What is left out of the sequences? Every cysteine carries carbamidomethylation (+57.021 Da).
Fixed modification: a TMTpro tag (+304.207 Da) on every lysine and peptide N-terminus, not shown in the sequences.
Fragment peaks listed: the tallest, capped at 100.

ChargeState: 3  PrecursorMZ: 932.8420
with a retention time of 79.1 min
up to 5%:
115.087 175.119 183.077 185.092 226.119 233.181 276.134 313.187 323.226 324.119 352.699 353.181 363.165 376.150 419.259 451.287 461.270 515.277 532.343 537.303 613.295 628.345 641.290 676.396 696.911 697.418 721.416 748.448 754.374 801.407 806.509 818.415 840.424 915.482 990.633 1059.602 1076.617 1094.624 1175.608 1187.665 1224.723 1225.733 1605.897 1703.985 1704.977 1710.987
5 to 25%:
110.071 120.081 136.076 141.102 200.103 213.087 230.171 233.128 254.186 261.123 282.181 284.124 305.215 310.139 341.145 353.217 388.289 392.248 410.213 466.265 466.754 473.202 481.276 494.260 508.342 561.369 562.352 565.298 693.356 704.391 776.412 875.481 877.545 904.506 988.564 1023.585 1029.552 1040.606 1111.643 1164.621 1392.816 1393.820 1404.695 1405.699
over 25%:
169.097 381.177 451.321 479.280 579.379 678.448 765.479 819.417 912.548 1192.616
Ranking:
- SSPQDLPYPDPAIAQFSVQK - 99%
Mods: only the fixed ones; Precursor mass error: +1.8 ppm; Intensity explained: 81%; Backbone bonds with an ion: 15 of 19; Precursor neutral mass: 2795.504 Da; Termini: one end was not made by the enzyme; Order not shown by the fragments: P3-Q4, L6-P7, P9-D10, P11-A12
Ion assignments: 120.081 (imm. F), 136.076 (imm. Y), 141.102 (int. PA-CO), 169.097 (int. PA), 185.092 (int. SP), 200.103 (int. AQ), 213.087 (int. PD), 226.119 (int. PQ), 233.128 (int. PY-CO), 261.123 (int. PY), 276.134 (int. QF), 282.181 (int. PAI), 284.124 (int. DPA), 305.215 (intact tag), 310.139 (int. PDP), 313.187 (int. IAQ), 341.145 (int. PQD), 353.217 (int. PAIA), 363.165 (int. QFS), 376.150 (int. YPD), 381.177 (int. PDPA), 392.248 (b1), 451.287 (a2), 451.321 (y1), 461.270 (b2-H2O), 473.202 (int. PYPD), 479.280 (b2), 481.276 (int. PAIAQ), 494.260 (int. PDPAI), 561.369 (y2-H2O), 562.352 (y2-NH3), 565.298 (int. PDPAIA), 579.379 (y2), 628.345 (int. PAIAQF), 641.290 (int. PYPDPA), 676.396 (a4), 678.448 (y3), 696.911 (y10(2+)), 697.418 (y10(2+) 13C), 704.391 (b4), 748.448 (y4-NH3), 765.479 (y4), 801.407 (b5-H2O), 819.417 (b5), 875.481 (y13-H2O(2+)), 912.548 (y5), 915.482 (b6-NH3), 1023.585 (y6-NH3), 1029.552 (b7), 1040.606 (y6), 1094.624 (y7-NH3), 1111.643 (y7), 1164.621 (a8), 1192.616 (b8), 1224.723 (y8), 1225.733 (y8 13C), 1392.816 (y10), 1393.820 (y10 13C), 1404.695 (b10), 1405.699 (b10 13C)

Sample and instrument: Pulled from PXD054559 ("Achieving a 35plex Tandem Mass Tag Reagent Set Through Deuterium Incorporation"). This one is from Homo sapiens. Sample conditions: material: cells. Digestion enzyme: trypsin. Peptide fragmentation: HCD.